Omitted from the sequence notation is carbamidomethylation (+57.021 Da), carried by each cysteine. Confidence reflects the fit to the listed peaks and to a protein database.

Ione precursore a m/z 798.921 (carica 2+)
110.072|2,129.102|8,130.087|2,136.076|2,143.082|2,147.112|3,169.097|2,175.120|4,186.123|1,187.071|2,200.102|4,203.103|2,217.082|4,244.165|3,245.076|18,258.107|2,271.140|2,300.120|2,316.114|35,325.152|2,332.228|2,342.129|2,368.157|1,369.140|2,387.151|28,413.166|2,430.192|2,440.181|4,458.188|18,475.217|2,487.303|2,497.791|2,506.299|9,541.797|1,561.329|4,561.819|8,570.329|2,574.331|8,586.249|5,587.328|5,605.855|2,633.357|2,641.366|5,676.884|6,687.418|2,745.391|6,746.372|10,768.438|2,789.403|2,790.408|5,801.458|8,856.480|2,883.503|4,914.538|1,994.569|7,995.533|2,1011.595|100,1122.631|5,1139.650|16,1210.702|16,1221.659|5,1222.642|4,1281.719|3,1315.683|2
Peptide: DEAAAQPLNLSSRPK [firm]
PTMs: none; Formula: C67H113N21O24; Monoisotopic mass: 1595.8267 Da; Intensity explained: 82%; Source protein: Transcription factor SOX-6 (SOX6, P35712); Location: 418-432; Organism: Homo sapiens; Neutral mass: 1595.827 Da; Order taken from the database: D1-E2, S12-R13
Fragment matches: y1-H2O (129.102), y1-NH3 (130.087), int(AA) (143.082), y1 (147.112), int(AQ) (200.102), a2 (217.082), y2 (244.165), b2 (245.076), int(AAQ) (271.140), b3 (316.114), b4-H2O (369.140), b4 (387.151), a5 (430.192), b5-H2O (440.181), b5 (458.188), y4 (487.303), y9-NH3²⁺ (497.791), y9²⁺ (506.299), y10-H2O²⁺ (561.329), y10-NH3²⁺ (561.819), y10²⁺ (570.329), y5 (574.331), b6 (586.249), y11²⁺ (605.855), y12²⁺ (641.366), y13²⁺ (676.884), y6 (687.418), parent-NH3²⁺ (790.408), y7 (801.458), y8 (914.538), y9-NH3 (994.569), y9 (1011.595), y10-NH3 (1122.631), y10 (1139.650), y11 (1210.702), y12 (1281.719)

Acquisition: Species sampled: Homo sapiens. Peptide fragmentation: HCD.